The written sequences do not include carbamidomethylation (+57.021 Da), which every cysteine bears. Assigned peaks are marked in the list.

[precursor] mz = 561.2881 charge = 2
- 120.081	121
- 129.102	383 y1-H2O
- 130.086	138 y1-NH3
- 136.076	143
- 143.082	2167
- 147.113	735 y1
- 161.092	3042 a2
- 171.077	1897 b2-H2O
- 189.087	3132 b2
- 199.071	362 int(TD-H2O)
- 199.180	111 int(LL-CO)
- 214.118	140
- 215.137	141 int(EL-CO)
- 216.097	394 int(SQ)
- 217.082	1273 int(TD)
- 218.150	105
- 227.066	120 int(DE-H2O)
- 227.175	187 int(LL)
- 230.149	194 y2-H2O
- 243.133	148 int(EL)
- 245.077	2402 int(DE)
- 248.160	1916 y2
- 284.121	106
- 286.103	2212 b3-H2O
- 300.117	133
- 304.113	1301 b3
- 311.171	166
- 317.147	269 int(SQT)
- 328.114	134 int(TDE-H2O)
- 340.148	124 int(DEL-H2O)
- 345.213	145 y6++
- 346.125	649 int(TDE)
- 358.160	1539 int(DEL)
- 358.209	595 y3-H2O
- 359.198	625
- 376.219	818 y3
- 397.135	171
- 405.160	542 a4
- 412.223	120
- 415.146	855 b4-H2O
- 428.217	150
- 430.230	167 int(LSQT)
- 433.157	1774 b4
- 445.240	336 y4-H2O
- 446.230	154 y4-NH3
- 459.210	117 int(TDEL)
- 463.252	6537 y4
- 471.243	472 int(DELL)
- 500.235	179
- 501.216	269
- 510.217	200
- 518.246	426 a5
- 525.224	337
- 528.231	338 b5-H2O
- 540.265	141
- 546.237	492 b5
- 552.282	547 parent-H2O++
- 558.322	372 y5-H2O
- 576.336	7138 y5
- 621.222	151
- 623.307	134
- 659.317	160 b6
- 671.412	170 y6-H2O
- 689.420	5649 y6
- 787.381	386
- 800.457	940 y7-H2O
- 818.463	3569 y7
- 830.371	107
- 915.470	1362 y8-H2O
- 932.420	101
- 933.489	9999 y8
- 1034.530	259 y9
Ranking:
  STDELLSQTK (99%)
Elemental formula: C46H80N12O20 | Calculated monoisotopic mass: 1120.5612 Da | Precursor mass error: +0.4 ppm | Explained intensity: 92% | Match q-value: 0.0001 | Protein's organism: Trichoplusia ni | Order not fixed by the main ion series: none

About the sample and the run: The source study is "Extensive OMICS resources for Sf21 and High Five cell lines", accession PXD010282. The study covers Spodoptera frugiperda and Trichoplusia ni. The sample: strain: High Five; material: cells; extract: tryptic peptides, high pH reversed-phase prefractionated; method: MaxQuant Andromeda peak list, HCD FTMS. Digestion of the proteins employed trypsin. The peak lists were processed by MaxQuant, which moves fragments of known charge to their 1+ m/z.